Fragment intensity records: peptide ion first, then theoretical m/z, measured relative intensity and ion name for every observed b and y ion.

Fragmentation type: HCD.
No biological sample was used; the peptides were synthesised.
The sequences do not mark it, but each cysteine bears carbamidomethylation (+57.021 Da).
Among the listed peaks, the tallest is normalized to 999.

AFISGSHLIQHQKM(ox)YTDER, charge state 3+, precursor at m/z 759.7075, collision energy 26
175.119	97	y1
219.113	362	b2
304.162	668	y2
332.197	112	b3
419.229	54	b4
520.236	29	y4
543.748	48	y8^2+
612.277	67	y9^2+
660.346	68	b12^2+
676.307	46	y10^2+
683.299	45	y5
700.341	56	b7
724.394	74	b13^2+
732.849	129	y11^2+
789.391	126	y12^2+
813.425	36	b8
830.335	96	y6
857.920	119	y13^2+
879.443	51	b15^2+
901.436	102	y14^2+
926.509	43	b9
929.947	306	y15^2+
958.430	89	y7
973.463	999	y16^2+
987.481	516	b17^2+
1030.005	521	y17^2+
1054.568	42	b10
1086.488	45	y8
1191.627	44	b11
1223.547	27	y9
1351.606	26	y10

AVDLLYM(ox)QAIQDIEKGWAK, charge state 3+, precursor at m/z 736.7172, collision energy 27
147.113	94	y1
171.113	311	b2
218.150	41	y2
286.140	512	b3
399.224	227	b4
461.251	37	y4
512.308	178	b5
589.346	43	y5
594.325	63	y10^2+
629.843	40	y11^2+
693.872	126	y12^2+
767.390	354	y13^2+
831.472	93	y7
848.922	999	y14^2+
905.464	625	y15^2+
946.499	93	y8
962.006	166	y16^2+
1019.519	474	y17^2+
1074.558	121	y9
1187.642	57	y10

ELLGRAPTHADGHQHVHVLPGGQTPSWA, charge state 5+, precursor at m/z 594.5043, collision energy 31
243.134	168	b2
276.134	573	y2
460.219	250	y4
488.272	38	b9^2+
573.961	48	b16^3+
581.304	141	b11^2+
619.647	999	b17^3+
652.670	680	b18^3+
678.344	66	b13^2+
690.364	996	b19^3+
741.723	217	b21^3+
742.374	249	b14^2+
760.730	346	b22^3+
803.416	592	b23^3+
810.903	266	b15^2+
837.098	153	b24^3+
860.437	474	b16^2+
928.967	321	b17^2+
978.501	381	b18^2+
1035.043	986	b19^2+
1161.601	118	b11

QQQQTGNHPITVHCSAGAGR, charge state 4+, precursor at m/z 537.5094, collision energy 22
257.124	120	b2
339.653	104	y7^2+
360.199	23	y4
385.183	83	b3
408.182	75	y8^2+
409.208	26	y12^3+
431.236	32	y5
454.895	35	y13^3+
461.710	29	b8^2+
490.580	55	b13^3+
492.909	27	y14^3+
511.916	604	y15^3+
518.268	83	y6
543.923	63	b14^3+
545.599	999	y16^3+
588.285	538	y17^3+
613.309	366	y12^2+
630.971	388	y18^3+
678.299	105	y7
735.366	27	b13^2+

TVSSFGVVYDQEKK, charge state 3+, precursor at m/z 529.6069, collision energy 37
147.113	179	y1
201.123	469	b2
275.208	314	y2
288.155	16	b3
404.250	127	y3
405.703	39	y6^2+
455.237	87	y7^2+
504.772	47	y8^2+
532.309	258	y4
533.282	132	y9^2+
579.277	16	b6
606.817	66	y10^2+
647.336	374	y5
650.333	35	y11^2+
693.849	33	y12^2+
810.399	918	y6
909.468	999	y7
1008.536	192	y8
1065.557	459	y9
1212.626	85	y10

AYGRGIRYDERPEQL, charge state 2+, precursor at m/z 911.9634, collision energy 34
235.108	17	b2
260.160	36	y2
448.230	100	b4
486.256	114	y4
505.252	26	b5
526.767	77	b9^2+
591.289	28	b10^2+
642.357	194	y5
669.339	204	b11^2+
688.352	52	y11^2+
766.402	26	y12^2+
771.400	999	y6
782.387	202	b13^2+
846.416	266	b14^2+
886.427	93	y7
1049.490	31	y8
1052.527	495	b9
1181.570	27	b10
1375.696	46	y11

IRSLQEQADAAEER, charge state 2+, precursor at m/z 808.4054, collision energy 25
175.119	193	y1
270.192	43	b2
304.162	494	y2
575.278	999	y5
727.410	123	b6
889.401	109	y8
1041.532	828	b9
1312.649	309	b12
1346.618	37	y12
1441.692	98	b13

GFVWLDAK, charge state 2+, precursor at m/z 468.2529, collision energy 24
147.113	22	y1
205.097	519	b2
218.150	157	y2
304.166	133	b3
316.674	7	y5^2+
333.177	116	y3
366.208	245	y6^2+
439.742	13	y7^2+
446.261	274	y4
490.245	26	b4
603.329	5	b5
632.340	999	y5
718.356	2	b6
731.409	695	y6

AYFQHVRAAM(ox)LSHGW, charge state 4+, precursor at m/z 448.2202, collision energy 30
205.097	632	y1
235.108	239	b2
262.119	706	y2
382.176	18	b3
399.178	330	y3
427.549	401	y11^3+
451.735	36	b7^2+
464.568	464	b12^3+
470.235	136	y12^3+
486.210	143	y4
487.254	117	b8^2+
519.258	809	y13^3+
522.756	232	y9^2+
572.290	461	y10^2+
573.612	515	y14^3+
596.290	41	b10^2+
599.294	94	y5
640.819	999	y11^2+
652.832	27	b11^2+
696.348	201	b12^2+
704.849	290	y12^2+
778.383	139	y13^2+
817.366	16	y7
888.403	13	y8
1044.537	12	b9

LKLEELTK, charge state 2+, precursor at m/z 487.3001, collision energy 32
147.113	93	y1
242.186	151	b2
248.160	148	y2
355.270	49	b3
361.245	89	y3
366.711	4	y6^2+
430.758	391	y7^2+
484.313	9	b4
490.287	110	y4
613.356	35	b5
619.330	204	y5
726.440	16	b6
732.414	999	y6
827.487	10	b7
860.509	122	y7

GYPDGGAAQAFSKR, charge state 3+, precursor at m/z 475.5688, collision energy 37
175.119	479	y1
195.627	18	y3^2+
221.092	79	b2
269.161	154	y4^2+
303.214	100	y2
304.679	63	y5^2+
368.709	38	y6^2+
390.246	522	y3
404.227	114	y7^2+
439.746	64	y8^2+
468.257	54	y9^2+
496.767	180	y10^2+
537.314	689	y4
554.281	150	y11^2+
602.807	86	y12^2+
608.352	999	y5
736.410	448	y6
807.447	442	y7
878.484	116	y8
935.506	94	y9
992.527	330	y10
1107.554	313	y11

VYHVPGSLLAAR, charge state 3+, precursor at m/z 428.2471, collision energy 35
175.119	490	y1
215.642	28	y4^2+
246.156	192	y2
317.193	999	y3
400.198	894	b3
430.277	933	y4
499.266	483	b4
543.361	93	y5
630.393	36	y6
653.341	28	b6
687.415	63	y7
740.373	78	b7
784.468	41	y8
853.457	36	b8